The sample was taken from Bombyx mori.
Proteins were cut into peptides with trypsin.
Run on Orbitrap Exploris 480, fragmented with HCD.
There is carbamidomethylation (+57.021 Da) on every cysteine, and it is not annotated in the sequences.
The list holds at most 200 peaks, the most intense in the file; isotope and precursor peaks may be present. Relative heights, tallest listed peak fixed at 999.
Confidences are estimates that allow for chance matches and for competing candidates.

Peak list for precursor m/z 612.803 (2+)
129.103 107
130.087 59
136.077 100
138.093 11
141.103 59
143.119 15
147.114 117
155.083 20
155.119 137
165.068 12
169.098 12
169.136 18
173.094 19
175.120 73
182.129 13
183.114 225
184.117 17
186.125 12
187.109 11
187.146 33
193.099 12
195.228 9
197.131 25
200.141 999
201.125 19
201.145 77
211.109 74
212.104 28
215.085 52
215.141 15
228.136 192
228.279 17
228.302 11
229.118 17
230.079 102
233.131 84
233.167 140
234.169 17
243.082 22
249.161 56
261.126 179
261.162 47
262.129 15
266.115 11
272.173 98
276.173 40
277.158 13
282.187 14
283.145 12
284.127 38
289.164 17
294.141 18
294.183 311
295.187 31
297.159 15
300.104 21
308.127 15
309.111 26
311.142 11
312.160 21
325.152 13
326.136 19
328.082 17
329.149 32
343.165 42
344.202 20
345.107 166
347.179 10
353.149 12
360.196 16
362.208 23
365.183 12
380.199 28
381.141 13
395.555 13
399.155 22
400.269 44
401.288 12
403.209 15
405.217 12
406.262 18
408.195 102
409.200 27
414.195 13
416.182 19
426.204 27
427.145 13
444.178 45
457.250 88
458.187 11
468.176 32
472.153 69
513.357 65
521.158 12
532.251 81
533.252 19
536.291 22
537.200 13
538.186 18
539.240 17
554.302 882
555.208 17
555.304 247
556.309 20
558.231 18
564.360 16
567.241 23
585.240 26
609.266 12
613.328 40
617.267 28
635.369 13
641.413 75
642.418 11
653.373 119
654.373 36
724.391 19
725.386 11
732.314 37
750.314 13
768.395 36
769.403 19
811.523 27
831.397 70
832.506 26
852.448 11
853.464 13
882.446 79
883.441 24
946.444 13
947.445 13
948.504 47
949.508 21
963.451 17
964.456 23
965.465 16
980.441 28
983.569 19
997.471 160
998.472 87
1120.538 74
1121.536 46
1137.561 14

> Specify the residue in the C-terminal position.
K = lysine.

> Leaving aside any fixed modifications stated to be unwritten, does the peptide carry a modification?
Modifications to report: none.

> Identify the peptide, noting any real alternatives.
* NLDNDVPYFK [0.99]

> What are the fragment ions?
147.114	y1
294.183	y2
457.250	y3
554.302	y4
653.373	y5
768.395	y6
882.446	y7
997.471	y8
228.136	b2
343.165	b3
129.103	y1-H2O
130.087	y1-NH3
276.173	y2-H2O
277.158	y2-NH3
536.291	y4-H2O
980.441	y8-NH3
211.109	b2-NH3
325.152	b3-H2O
326.136	b3-NH3
555.208	b5-NH3
200.141	a2
169.136	int VP-CO
197.131	int VP
201.125	int LD-CO
229.118	int LD
230.079	int DN
233.131	int PY-CO
261.126	int PY
283.145	int YF-CO
311.142	int YF
312.160	int DVP
329.149	int NDV
345.107	int DND
360.196	int VPY
408.195	int PYF
426.204	int NDVP
444.178	int DNDV
136.077	immonium Y
201.145	a2 isotope
262.129	int PY isotope
295.187	y2 isotope
409.200	int PYF isotope
555.304	y4 isotope
556.309	y4 2nd isotope
654.373	y5 isotope
769.403	y6 isotope
883.441	y7 isotope
998.472	y8 isotope